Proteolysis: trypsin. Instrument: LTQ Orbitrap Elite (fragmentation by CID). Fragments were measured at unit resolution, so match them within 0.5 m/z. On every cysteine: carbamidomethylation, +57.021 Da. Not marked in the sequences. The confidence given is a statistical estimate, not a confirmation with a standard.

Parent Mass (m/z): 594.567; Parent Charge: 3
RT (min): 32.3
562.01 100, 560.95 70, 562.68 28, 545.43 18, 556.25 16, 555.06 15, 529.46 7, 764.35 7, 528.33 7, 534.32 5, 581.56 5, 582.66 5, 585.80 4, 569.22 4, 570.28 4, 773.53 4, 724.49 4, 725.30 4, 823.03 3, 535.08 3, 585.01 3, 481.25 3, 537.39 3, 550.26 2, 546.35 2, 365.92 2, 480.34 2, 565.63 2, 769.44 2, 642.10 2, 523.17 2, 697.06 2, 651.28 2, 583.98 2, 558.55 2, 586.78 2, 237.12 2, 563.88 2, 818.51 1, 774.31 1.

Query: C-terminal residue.
Lysine [K].

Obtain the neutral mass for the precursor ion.
Using (m/z − 1.00728) × 3, the mass is 1780.679 Da.

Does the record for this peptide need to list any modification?
Yes, as follows: phosphorylation on S9.

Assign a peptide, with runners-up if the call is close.
HVEDEDNDS[+79.9663]KEQEK
Confidence: near certain

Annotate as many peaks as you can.
y8-H3PO4++ at 480.34, b4 at 481.25, y8++ at 529.46, b9++ at 560.95, precursor-H3PO4+++ at 562.01, y12-H3PO4++ at 724.49, b13-H3PO4++ at 769.44, y12++ at 773.53, y13++ at 823.03

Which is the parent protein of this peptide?
Ceramide kinase (Cerk, Q8K4Q7), residues 464 to 477.

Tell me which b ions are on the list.
b4 and b9.